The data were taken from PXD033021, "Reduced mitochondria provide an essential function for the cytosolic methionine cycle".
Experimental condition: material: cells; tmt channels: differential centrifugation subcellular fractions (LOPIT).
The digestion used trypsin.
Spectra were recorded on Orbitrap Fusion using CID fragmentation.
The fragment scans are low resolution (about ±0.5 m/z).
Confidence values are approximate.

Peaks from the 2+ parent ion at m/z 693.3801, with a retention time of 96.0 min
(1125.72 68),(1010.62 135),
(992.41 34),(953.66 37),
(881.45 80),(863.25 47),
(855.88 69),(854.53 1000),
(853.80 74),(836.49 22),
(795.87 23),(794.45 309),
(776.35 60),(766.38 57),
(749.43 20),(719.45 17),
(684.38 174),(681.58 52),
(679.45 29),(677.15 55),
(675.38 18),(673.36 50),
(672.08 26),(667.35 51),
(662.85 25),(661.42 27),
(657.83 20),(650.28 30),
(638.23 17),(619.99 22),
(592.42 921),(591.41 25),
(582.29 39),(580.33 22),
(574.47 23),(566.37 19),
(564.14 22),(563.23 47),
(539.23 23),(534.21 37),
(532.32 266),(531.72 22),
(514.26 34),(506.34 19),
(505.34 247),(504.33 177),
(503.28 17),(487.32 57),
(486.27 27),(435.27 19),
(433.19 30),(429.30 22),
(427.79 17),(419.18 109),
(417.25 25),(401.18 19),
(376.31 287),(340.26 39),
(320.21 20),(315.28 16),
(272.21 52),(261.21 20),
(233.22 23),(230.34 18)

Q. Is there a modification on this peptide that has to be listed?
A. Yes, it carries a TMT 6/10/11-plex tag on K10.

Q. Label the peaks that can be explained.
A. 505.34: y2 +EK[+229.1629], 592.42: y3 +S, 854.53: y5 +YV, 953.66: y6 +V, 1010.62: y7 +G, 1125.72: y8 +D, 619.99: y9++ +L, 261.21: b2 +FL, 433.19: b4 +DG, 532.32: b5 +V, 794.45: b7 +YV, 881.45: b8 +S, 487.32: y2-H2O, 574.47: y3-H2O, 673.36: y4-H2O, 836.49: y5-H2O, 514.26: b5-H2O, 776.35: b7-H2O, 233.22: a2, 504.33: a5, 667.35: a6, 376.31: y1 or b3, 419.18: y5-H2O++ or y5-NH3++, 684.38: prec-H2O++, 506.34: y2 M+1

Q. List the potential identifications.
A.
1. FLDGVYVSEK[+229.1629], 99%

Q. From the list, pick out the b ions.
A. b2, b4, b5, b7 and b8.

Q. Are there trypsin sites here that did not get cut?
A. Zero.